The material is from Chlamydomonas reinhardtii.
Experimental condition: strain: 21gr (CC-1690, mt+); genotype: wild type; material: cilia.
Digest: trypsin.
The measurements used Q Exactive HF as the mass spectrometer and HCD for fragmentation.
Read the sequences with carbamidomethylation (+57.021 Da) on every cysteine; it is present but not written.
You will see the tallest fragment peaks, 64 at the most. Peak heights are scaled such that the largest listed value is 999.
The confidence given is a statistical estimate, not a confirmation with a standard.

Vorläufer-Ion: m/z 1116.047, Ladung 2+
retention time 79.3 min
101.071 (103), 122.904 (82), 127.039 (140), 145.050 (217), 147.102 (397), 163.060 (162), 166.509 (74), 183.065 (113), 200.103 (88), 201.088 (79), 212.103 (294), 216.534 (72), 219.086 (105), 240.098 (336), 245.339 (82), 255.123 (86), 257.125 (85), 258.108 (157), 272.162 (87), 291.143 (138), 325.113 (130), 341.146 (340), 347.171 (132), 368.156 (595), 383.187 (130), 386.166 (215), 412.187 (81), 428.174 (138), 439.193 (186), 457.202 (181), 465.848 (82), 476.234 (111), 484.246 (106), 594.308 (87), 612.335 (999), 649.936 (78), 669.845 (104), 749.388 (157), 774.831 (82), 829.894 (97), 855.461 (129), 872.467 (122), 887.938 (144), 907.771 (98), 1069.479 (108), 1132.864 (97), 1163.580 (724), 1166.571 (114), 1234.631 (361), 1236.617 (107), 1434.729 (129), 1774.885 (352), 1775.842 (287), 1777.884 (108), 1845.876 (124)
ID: EQQAPNESLAPMSVHPPSPSK
Confidence: good, 90%
Runners-up: n/a
Formula: C95H151N27O33S
Calculated mass: 2230.0688 Da
Bonds covered: 8 of 20
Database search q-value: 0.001
Organism: Chlamydomonas reinhardtii
Observed mass: 2230.079 Da
Residues the ladder does not order: E1-Q2, P5-E7, S8-L9, P11-V14, P16-K21
Matched peaks:
- imm(Q), 101.07
- internal-QA, 200.10
- internal-PN, 212.10
- b2-H2O+, 240.10
- internal-QQ, 257.13
- b2+, 258.11
- internal-PNE, 341.15
- b3-H2O+, 368.16
- b3+, 386.17
- internal-PNES, 428.17
- b4-H2O+, 439.19
- b4+, 457.20
- y6+, 612.34
- y7+, 749.39
- y17++, 887.94
- y11+, 1163.58
- y12+, 1234.63
- y14+, 1434.73
- y17+, 1774.89